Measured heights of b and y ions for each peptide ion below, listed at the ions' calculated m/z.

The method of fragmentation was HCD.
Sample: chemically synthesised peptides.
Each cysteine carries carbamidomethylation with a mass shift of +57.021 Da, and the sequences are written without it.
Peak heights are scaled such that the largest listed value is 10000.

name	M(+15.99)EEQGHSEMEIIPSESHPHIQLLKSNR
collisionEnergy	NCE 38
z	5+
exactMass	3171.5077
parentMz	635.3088
175.119[10000] = y1, 277.085[648] = b2, 289.162[342] = y2, 376.194[1968] = y3, 402.575[230] = y10³⁺
408.153[363] = b7²⁺, 472.674[1036] = b8²⁺, 486.303[389] = y8²⁺, 504.289[2386] = y4, 549.297[337] = y14³⁺
554.833[1608] = y9²⁺, 581.648[2607] = y15³⁺, 602.716[553] = b10²⁺, 603.359[4634] = y10²⁺, 671.889[600] = y11²⁺
715.405[1305] = y12²⁺, 730.457[1726] = y6, 772.340[878] = b20³⁺, 779.926[888] = y13²⁺, 815.299[808] = b7
823.442[2185] = y14²⁺, 858.516[2402] = y7, 871.968[5659] = y15²⁺, 928.510[451] = y16²⁺, 944.341[1544] = b8
971.600[1791] = y8, 1075.382[433] = b9, 1108.659[966] = y9, 1204.425[439] = b10, 1205.711[5967] = y10
END

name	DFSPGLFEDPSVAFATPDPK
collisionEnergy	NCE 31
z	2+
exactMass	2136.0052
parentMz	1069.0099
147.113[626] = y1, 244.166[10000] = y2, 263.103[2031] = b2, 350.135[1024] = b3, 359.193[237] = y3
456.245[4675] = y4, 504.209[938] = b5, 557.293[2019] = y5, 617.293[1313] = b6, 628.330[1364] = y6
764.361[446] = b7, 775.398[1238] = y7, 846.436[1852] = y8, 893.404[481] = b8, 894.446[3625] = y17²⁺
937.962[408] = y18²⁺, 945.504[372] = y9, 1032.536[520] = y10, 1129.589[7759] = y11, 1244.616[2489] = y12
1373.658[2634] = y13, 1520.727[2174] = y14, 1633.811[189] = y15, 1690.832[334] = y16, 1787.885[229] = y17
END

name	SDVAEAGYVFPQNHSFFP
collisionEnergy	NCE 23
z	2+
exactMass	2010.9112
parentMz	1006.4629
116.071[398] = y1, 263.139[1329] = y2, 302.135[482] = b3, 502.214[908] = b5, 573.251[1411] = b6
630.273[1042] = b7, 793.336[2483] = b8, 875.397[1359] = b16²⁺, 892.405[2571] = b9, 948.931[2225] = b17²⁺
973.453[10000] = y8, 1039.473[4895] = b10, 1120.521[1814] = y9, 1219.589[1943] = y10, 1439.674[1637] = y12
1510.711[1108] = y13, 1749.787[689] = b16
END

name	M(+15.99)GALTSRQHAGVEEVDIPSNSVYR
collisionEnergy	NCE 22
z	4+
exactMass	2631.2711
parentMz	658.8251
175.119[78] = y1, 205.064[44] = b2, 276.101[54] = b3, 319.666[30] = y5²⁺, 338.182[148] = y2
411.709[9512] = y7²⁺, 437.251[147] = y3, 468.251[523] = y8²⁺, 495.237[172] = b14³⁺, 524.283[223] = y4
528.260[123] = b15³⁺, 535.264[33] = b10²⁺, 566.602[3374] = b16³⁺, 604.297[232] = b17³⁺, 613.309[117] = b12²⁺
636.648[42] = b18³⁺, 638.326[464] = y5, 677.830[134] = b13²⁺, 725.358[799] = y6, 732.683[95] = b21³⁺
733.366[68] = b7, 742.352[793] = b14²⁺, 786.400[28] = y21³⁺, 791.886[507] = b15²⁺, 817.905[160] = y15²⁺
822.410[6147] = y7, 849.399[10000] = b16²⁺, 905.941[4607] = b17²⁺, 935.495[128] = y8, 997.984[43] = b19²⁺
998.484[72] = b9, 1050.521[110] = y9, 1069.521[33] = b10
END

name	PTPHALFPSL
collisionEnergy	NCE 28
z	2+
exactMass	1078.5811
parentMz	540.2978
110.071[36] = immonium H, 132.102[1073] = y1, 199.108[1046] = b2, 219.134[943] = y2, 252.632[140] = b5²⁺
296.160[39] = b3, 309.174[638] = b6²⁺, 316.187[10000] = y3, 382.708[1770] = b7²⁺, 431.235[1170] = b8²⁺
433.219[673] = b4, 441.248[67] = y8²⁺, 463.255[3721] = y4, 474.751[1088] = b9²⁺, 504.257[1279] = b5
576.339[35] = y5, 617.341[3682] = b6, 647.376[68] = y6, 764.409[5732] = b7, 784.435[72] = y7
861.462[49] = b8, 881.488[822] = y8, 948.494[659] = b9, 982.536[124] = y9
END